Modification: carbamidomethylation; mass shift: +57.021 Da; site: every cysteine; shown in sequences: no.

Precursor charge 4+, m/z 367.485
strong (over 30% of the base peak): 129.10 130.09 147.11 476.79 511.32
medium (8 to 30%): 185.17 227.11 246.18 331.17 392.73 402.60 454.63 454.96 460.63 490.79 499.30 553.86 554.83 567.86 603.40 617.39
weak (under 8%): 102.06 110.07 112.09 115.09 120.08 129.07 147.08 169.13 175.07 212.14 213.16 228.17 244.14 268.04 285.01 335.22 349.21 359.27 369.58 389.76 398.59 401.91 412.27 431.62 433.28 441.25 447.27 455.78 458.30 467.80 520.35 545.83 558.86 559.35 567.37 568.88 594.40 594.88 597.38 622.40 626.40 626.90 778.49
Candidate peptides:
1. SSRPSLRPVKIVK [99%]
Modifications: none
Elemental formula: C65H119N21O17
Calculated monoisotopic mass: 1465.9093 Da
Matched intensity: 50%
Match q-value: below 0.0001
Protein match: Vitellogenin A (VgA, A0A1L5LBJ0)
Position in protein: 1254-1266
Precursor neutral mass: 1465.911 Da
Matched peaks:
129.10 y1-H2O
147.11 y1
130.09 y1-NH3
246.18 y2
554.83 b10(2+)
460.63 y12(3+)
490.79 b9(2+)
331.17 b3
392.73 b7(2+)
359.27 y3
147.08 a2
568.88 y10(2+)
228.17 y2-H2O
441.25 b8(2+)
112.09 immonium R-NH3
175.07 b2
545.83 b10-H2O(2+)

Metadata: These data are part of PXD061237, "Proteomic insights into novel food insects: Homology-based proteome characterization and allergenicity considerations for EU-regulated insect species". Conditions of this sample: material: dried whole insect powder. The enzyme used for digestion was trypsin. Mass spectrometer used: Q Exactive HF.